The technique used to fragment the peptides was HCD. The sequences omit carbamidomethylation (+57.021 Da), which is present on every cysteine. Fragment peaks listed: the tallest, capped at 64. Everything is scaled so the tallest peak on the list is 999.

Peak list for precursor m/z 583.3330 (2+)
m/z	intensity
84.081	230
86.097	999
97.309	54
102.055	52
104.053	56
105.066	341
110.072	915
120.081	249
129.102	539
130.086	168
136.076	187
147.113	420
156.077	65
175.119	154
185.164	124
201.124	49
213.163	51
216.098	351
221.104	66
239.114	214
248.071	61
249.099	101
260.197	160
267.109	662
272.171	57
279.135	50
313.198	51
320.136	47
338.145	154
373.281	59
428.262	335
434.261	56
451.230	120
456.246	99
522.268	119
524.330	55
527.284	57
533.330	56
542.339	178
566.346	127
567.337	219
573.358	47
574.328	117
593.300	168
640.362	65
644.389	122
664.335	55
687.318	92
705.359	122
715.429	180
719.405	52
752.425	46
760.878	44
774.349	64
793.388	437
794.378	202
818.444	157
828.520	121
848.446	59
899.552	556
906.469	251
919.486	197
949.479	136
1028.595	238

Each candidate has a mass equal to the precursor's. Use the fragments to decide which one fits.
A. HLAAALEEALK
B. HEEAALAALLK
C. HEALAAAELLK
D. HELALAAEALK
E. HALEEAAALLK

C - HEALAAAELLK.

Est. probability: 0.99
What each peak is: immonium K-NH3 (84.081), immonium L/I (86.097), immonium E (102.055), immonium H (110.072), y1-H2O (129.102), y1-NH3 (130.086), y1 (147.113), a2 (239.114), b2-H2O (249.099), y2 (260.197), b2 (267.109), b3-H2O (320.136), b3 (338.145), y3 (373.281), b4 (451.230), b5 (522.268), y5 (573.358), precursor-H2O++ (574.328), b6 (593.300), y6 (644.389), b7 (664.335), y7 (715.429), b8 (793.388), y8 (828.520), y9 (899.552), b9 (906.469), y10 (1028.595)